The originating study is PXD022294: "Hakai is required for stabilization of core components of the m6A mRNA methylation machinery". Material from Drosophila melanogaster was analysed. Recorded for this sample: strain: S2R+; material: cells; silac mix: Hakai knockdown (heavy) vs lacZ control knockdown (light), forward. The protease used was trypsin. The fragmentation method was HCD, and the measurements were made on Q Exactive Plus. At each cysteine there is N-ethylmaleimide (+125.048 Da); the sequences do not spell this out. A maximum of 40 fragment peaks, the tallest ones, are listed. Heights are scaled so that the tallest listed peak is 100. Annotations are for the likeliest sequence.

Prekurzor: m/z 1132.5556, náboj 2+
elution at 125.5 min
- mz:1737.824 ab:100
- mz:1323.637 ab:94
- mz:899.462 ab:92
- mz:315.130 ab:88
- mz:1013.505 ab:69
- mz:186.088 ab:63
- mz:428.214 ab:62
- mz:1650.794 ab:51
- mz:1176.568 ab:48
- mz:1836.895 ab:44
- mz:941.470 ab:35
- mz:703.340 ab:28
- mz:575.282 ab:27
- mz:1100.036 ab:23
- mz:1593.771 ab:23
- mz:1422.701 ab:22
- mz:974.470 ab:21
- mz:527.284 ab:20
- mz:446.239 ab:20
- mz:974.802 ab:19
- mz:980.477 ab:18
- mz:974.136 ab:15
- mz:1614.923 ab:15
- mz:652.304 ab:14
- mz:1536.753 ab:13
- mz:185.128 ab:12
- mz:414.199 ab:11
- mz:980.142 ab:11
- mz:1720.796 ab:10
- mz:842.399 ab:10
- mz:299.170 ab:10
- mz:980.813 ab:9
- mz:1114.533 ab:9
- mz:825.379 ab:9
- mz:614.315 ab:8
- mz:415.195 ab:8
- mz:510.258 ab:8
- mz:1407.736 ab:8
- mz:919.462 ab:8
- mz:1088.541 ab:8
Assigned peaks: y1 (185.128), b2 (186.088), y2 (299.170), b3 (315.130), b4 (428.214), y3 (446.239), b5-NH3 (510.258), b5 (527.284), y4 (575.282), b6 (614.315), y5 (703.340), b9-NH3 (825.379), b9 (842.399), y7 (899.462), b10 (941.470), y8 (1013.505), b11 (1088.541), y9 (1176.568), y10 (1323.637), y11 (1422.701), y12 (1536.753), y13 (1593.771), y14 (1650.794), y15-NH3 (1720.796), y15 (1737.824), y16 (1836.895)
Candidates, best first:
1. NAEIVSGGNVFYNPVQEFNR[Label:13C(6)15N(4)], probability 99%
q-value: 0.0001
Protein's organism: Drosophila melanogaster
Observed mass: 2263.097 Da
Residues the ladder does not order: N1-A2, P14-V15